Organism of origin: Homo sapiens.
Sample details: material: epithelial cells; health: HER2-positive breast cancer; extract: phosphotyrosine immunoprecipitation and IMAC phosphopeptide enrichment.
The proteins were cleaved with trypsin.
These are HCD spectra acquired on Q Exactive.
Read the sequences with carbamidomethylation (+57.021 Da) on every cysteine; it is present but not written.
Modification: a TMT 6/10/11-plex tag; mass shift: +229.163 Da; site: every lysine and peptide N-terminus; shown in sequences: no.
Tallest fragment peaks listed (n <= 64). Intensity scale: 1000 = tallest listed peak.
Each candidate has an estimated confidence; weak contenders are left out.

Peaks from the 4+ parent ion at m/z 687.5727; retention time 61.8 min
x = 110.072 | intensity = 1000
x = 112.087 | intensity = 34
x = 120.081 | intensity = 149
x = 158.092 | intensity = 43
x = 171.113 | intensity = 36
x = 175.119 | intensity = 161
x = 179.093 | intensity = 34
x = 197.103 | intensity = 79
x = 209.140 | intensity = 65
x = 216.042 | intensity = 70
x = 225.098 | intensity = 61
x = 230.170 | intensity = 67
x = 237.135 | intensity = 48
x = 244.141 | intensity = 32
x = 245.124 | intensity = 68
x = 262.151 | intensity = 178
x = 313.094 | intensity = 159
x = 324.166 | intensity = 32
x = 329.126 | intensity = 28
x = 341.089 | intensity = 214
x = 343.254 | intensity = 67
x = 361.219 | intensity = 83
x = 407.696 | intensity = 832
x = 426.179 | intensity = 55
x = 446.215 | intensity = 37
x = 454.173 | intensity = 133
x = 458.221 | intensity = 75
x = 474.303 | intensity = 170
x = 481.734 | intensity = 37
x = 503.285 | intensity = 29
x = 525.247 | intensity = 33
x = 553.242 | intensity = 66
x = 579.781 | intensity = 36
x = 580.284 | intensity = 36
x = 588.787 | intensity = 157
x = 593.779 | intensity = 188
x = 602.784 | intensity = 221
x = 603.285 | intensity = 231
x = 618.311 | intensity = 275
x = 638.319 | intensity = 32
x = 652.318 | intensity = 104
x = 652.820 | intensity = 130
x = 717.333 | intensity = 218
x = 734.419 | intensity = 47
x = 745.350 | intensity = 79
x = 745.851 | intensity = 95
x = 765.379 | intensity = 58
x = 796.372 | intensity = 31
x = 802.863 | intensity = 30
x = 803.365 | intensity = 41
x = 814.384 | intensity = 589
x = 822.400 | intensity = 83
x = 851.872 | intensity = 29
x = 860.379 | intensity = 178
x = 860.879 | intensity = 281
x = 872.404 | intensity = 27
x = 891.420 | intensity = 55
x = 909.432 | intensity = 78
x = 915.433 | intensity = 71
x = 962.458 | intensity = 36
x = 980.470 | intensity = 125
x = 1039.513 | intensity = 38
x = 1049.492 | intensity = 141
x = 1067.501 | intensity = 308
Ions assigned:
110.07	H immonium
407.70	y6^2
814.38	y6
1067.50	b8
618.31	b3
603.29	b9^2 iso1
602.78	b9^2
717.33	y5
341.09	int. PY[+79.9663]
593.78	b9-H2O^2
262.15	y2
474.30	y4
175.12	y1
313.09	int. PY[+79.9663]-CO
120.08	F immonium
1049.49	b8-H2O
454.17	int. PY[+79.9663]L
652.82	b10^2 iso1
980.47	b7
652.32	b10^2
745.85	b12^2 iso1
822.40	b5
361.22	y3
745.35	b12^2
197.10	int. SH-CO
909.43	b6
458.22	y7^2
915.43	y7
216.04	Y(ph) immonium
245.12	y2-NH3
343.25	b1
230.17	intact tag
553.24	int. PY[+79.9663]LV
209.14	int. HV-CO
225.10	int. SH
765.38	b4
891.42	b6-H2O
237.14	int. HV
158.09	y1-NH3
1039.51	a8
171.11	int. VA
962.46	b7-H2O
112.09	R-NH3 immonium
244.14	y2-H2O
324.17	int. SHV
796.37	y6-H2O
503.29	b2
Proposed peptides: {"LCDFGSASHVADNDITPY[+79.9663]LVSR via the M+1 peak": "probable"}
PTMs: phosphorylation on Y18
Formula: C113[13C]4H182N30[15N]O41PS
Monoisotopic mass: 2745.2672 Da
Bonds covered: 18 of 21
Measured neutral mass: 2746.262 Da (M+1 peak)
Residues the ladder does not order: A11-D12, N13-I15